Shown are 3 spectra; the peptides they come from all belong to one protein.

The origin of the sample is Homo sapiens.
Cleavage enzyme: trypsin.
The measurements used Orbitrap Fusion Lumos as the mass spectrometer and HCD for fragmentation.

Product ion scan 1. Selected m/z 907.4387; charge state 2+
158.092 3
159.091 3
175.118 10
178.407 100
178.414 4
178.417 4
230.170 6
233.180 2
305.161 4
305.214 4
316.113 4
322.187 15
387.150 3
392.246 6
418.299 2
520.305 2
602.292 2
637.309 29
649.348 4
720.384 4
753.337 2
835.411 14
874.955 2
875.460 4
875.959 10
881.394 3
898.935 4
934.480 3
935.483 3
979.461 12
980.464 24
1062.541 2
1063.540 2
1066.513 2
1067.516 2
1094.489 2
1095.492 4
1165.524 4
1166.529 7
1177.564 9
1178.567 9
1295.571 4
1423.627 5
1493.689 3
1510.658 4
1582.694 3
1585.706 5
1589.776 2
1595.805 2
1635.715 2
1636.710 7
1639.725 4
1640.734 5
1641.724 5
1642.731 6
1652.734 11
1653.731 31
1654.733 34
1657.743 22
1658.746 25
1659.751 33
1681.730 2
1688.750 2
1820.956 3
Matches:
1. (+304.21)-SQEADVQDWEFR (confidence 99%)
Peaks accounted for:
158.092 3 y1-NH3
159.091 3 immonium W
175.118 10 y1
178.407 100 none
178.414 4 none
178.417 4 none
230.170 6 none
233.180 2 none
305.161 4 y2-NH3
305.214 4 cleaved tag
316.113 4 internal EAD
322.187 15 y2
387.150 3 none
392.246 6 b1
418.299 2 none
520.305 2 b2
602.292 2 none
637.309 29 y4
649.348 4 b3
720.384 4 b4
753.337 2 none
835.411 14 b5
874.955 2 none
875.460 4 none
875.959 10 none
881.394 3 none
898.935 4 none
934.480 3 b6
935.483 3 b6 M+1
979.461 12 y7
980.464 24 none
1062.541 2 b7
1063.540 2 none
1066.513 2 none
1067.516 2 none
1094.489 2 y8
1095.492 4 none
1165.524 4 y9
1166.529 7 none
1177.564 9 b8
1178.567 9 b8 M+1
1295.571 4 none
1423.627 5 none
1493.689 3 none
1510.658 4 none
1582.694 3 none
1585.706 5 none
1589.776 2 none
1595.805 2 none
1635.715 2 none
1636.710 7 none
1639.725 4 none
1640.734 5 none
1641.724 5 none
1642.731 6 none
1652.734 11 none
1653.731 31 none
1654.733 34 none
1657.743 22 none
1658.746 25 none
1659.751 33 none
1681.730 2 none
1688.750 2 none
1820.956 3 none

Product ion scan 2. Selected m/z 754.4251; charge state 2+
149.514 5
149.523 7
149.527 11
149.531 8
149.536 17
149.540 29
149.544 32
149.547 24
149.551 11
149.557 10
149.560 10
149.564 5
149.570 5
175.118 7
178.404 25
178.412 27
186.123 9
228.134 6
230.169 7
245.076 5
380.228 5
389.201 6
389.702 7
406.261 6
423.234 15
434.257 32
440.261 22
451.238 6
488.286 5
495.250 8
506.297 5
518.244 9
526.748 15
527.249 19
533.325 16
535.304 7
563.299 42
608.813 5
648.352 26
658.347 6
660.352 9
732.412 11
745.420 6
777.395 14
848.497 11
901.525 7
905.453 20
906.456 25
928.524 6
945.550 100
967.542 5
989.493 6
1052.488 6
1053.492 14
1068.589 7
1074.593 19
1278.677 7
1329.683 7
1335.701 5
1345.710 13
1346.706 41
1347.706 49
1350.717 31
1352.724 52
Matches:
1. (+304.21)-EEPPPLTPPAR (confidence 99%)
Peaks accounted for:
149.514 5 none
149.523 7 none
149.527 11 none
149.531 8 none
149.536 17 none
149.540 29 none
149.544 32 none
149.547 24 none
149.551 11 none
149.557 10 none
149.560 10 none
149.564 5 none
149.570 5 none
175.118 7 y1
178.404 25 none
178.412 27 none
186.123 9 none
228.134 6 none
230.169 7 none
245.076 5 none
380.228 5 none
389.201 6 none
389.702 7 none
406.261 6 a1
423.234 15 y4-NH3
434.257 32 b1
440.261 22 y4
451.238 6 none
488.286 5 none
495.250 8 none
506.297 5 internal PPPLT
518.244 9 none
526.748 15 none
527.249 19 none
533.325 16 none
535.304 7 a2
563.299 42 b2
608.813 5 none
648.352 26 none
658.347 6 none
660.352 9 b3
732.412 11 none
745.420 6 precursor-H2O 2+
777.395 14 none
848.497 11 y8
901.525 7 none
905.453 20 none
906.456 25 none
928.524 6 y9-NH3
945.550 100 y9
967.542 5 b6
989.493 6 none
1052.488 6 none
1053.492 14 none
1068.589 7 b7
1074.593 19 y10
1278.677 7 none
1329.683 7 none
1335.701 5 none
1345.710 13 none
1346.706 41 none
1347.706 49 none
1350.717 31 none
1352.724 52 none

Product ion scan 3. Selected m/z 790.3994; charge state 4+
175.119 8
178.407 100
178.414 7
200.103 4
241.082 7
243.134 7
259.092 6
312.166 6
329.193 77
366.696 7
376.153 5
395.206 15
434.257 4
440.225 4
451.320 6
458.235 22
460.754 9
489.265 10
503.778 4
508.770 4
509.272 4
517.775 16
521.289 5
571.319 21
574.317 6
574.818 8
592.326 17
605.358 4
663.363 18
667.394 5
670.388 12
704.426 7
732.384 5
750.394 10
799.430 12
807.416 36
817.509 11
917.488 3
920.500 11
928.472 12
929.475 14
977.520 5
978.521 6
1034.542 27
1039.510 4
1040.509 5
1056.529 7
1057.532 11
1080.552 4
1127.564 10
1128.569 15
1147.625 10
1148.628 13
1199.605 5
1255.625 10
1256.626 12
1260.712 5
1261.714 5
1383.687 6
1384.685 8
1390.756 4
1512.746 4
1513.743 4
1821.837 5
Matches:
1. (+304.21)-ESAASGLGGLLEEEGAGAGAAQEEVLEPGR (confidence 99%)
Peaks accounted for:
175.119 8 y1
178.407 100 none
178.414 7 none
200.103 4 internal AQ
241.082 7 internal EE-H2O
243.134 7 internal LE
259.092 6 internal EE
312.166 6 y3-NH3
329.193 77 y3
366.696 7 none
376.153 5 none
395.206 15 none
434.257 4 b1
440.225 4 y4-H2O
451.320 6 none
458.235 22 y4
460.754 9 none
489.265 10 none
503.778 4 none
508.770 4 none
509.272 4 none
517.775 16 none
521.289 5 b2
571.319 21 y5
574.317 6 b3-H2O
574.818 8 none
592.326 17 b3
605.358 4 none
663.363 18 b4
667.394 5 none
670.388 12 y6
704.426 7 none
732.384 5 b5-H2O
750.394 10 b5
799.430 12 y7
807.416 36 b6
817.509 11 none
917.488 3 none
920.500 11 b7
928.472 12 y8
929.475 14 y8 M+1
977.520 5 b8
978.521 6 none
1034.542 27 b9
1039.510 4 y9-NH3
1040.509 5 y9-NH3 M+1
1056.529 7 y9
1057.532 11 none
1080.552 4 none
1127.564 10 y10
1128.569 15 none
1147.625 10 b10
1148.628 13 b10 M+1
1199.605 5 none
1255.625 10 y12
1256.626 12 y12 M+1
1260.712 5 b11
1261.714 5 b11 M+1
1383.687 6 y14
1384.685 8 y14 M+1
1390.756 4 none
1512.746 4 none
1513.743 4 none
1821.837 5 none

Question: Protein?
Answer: 182 kDa tankyrase-1-binding protein (TNKS1BP1, Q9C0C2).